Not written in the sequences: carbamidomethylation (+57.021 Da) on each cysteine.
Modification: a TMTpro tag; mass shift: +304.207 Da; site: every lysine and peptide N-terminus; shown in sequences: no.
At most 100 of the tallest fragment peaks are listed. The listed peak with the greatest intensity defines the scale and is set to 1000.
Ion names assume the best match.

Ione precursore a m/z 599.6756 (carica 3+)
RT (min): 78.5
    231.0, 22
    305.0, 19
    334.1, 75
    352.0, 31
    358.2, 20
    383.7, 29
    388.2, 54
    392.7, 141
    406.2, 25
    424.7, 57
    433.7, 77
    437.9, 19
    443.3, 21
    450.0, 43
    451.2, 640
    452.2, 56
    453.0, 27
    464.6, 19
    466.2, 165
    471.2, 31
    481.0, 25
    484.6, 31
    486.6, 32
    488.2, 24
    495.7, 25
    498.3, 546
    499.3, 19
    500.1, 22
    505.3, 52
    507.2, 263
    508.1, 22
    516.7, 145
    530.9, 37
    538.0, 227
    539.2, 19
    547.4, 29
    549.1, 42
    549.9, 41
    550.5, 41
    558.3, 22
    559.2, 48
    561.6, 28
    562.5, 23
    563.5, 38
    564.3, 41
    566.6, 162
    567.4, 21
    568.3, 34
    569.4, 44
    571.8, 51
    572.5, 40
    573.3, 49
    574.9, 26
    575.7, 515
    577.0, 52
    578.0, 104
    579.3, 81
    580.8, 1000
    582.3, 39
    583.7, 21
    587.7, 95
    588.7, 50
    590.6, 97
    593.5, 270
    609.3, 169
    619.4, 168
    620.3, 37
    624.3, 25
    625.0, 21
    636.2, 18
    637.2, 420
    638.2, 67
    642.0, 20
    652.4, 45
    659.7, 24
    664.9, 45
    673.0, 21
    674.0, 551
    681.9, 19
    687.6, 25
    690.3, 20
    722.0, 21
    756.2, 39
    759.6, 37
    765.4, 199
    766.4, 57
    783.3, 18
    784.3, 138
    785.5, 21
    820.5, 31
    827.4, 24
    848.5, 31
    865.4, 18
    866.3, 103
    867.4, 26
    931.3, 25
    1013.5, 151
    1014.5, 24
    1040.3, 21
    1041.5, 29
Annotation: y4^2 (392.7), b1 (406.2), y1 (451.2), y1 isotope (452.2), y5^2 (466.2), b6-H2O^2 (498.3), b2 (505.3), b6^2 (507.2), y6^2 (516.7), y7^2 (573.3), b7^2 (580.8), prec-H2O^3 (593.5), b8^2 (609.3), y3-H2O (619.4), a3 (624.3), y3 (637.2), y3 isotope (638.2), b3 (652.4), b9^2 (674.0), b4 (765.4), y4 (784.3), y4 isotope (785.5), b5 (866.3), b5 isotope (867.4), b6 (1013.5), b6 isotope (1014.5)
Proposed sequence: TVFLTM[Oxidation]FGEK - 99%
PTMs: oxidation on M6; Formula: C71[13C]14H135N13[15N]4O22S; Precursor mass error: +0.6 ppm; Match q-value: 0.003; Cleavage: one end was not made by the enzyme; Stretches of unproven order: none

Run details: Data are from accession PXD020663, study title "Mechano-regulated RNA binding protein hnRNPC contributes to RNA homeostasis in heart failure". Species sampled: Homo sapiens. The study asks how extracellular matrix remodelling in heart failure changes the RNA-binding protein hnRNPC, its localisation to the sarcomeric Z-disk, and alternative splicing. The proteomics part uses hnRNPC immunoprecipitation and TMT-labelled quantitative proteomics. Protein cleavage by trypsin. MS instrument: Orbitrap Fusion Lumos | fragmentation: CID. Fragment tolerance: 0.5 m/z.